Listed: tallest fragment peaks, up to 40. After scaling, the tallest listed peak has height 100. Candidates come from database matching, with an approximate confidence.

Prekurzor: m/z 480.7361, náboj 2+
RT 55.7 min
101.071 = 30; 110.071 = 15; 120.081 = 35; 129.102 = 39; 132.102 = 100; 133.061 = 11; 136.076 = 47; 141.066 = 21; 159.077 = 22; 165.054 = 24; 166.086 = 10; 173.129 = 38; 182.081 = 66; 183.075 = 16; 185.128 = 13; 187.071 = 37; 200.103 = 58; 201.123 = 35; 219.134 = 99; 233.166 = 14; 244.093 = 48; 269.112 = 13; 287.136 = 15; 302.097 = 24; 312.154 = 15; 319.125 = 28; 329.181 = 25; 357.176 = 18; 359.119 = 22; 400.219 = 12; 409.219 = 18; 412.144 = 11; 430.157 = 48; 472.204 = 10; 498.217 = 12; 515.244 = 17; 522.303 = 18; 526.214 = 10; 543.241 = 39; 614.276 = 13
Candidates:
1) ADDQIAQSL, probability 99%
Modifications: none; Calculated mass: 959.4560 Da; Share of listed intensity explained: 62%; Protein's organism: Homo sapiens; Order not shown by the fragments: A1-D2
Fragment assignments: 132.102 (y1); 219.134 (y2); 187.071 (b2); 302.097 (b3); 430.157 (b4); 543.241 (b5); 614.276 (b6); 201.123 (y2-H2O); 329.181 (y3-H2O); 400.219 (y4-H2O); 412.144 (b4-H2O); 526.214 (b5-NH3); 159.077 (a2); 515.244 (a5); 185.128 (int(IA)); 200.103 (int(AQ)); 244.093 (int(DQ)); 287.136 (int(AQS)); 357.176 (int(DQI)); 359.119 (int(DDQ)); 472.204 (int(DDQI)); 101.071 (immonium Q)

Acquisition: Species of origin: Homo sapiens. Conditions of this sample: material: prefrontal cortex, sarkosyl-insoluble filament extract; clinical group: FTLD-TDP type C; extract: sarkosyl-insoluble, chymotrypsin digest; fraction: 1. Digest: chymotrypsin. Fragmentation: HCD; instrument: Q Exactive Plus.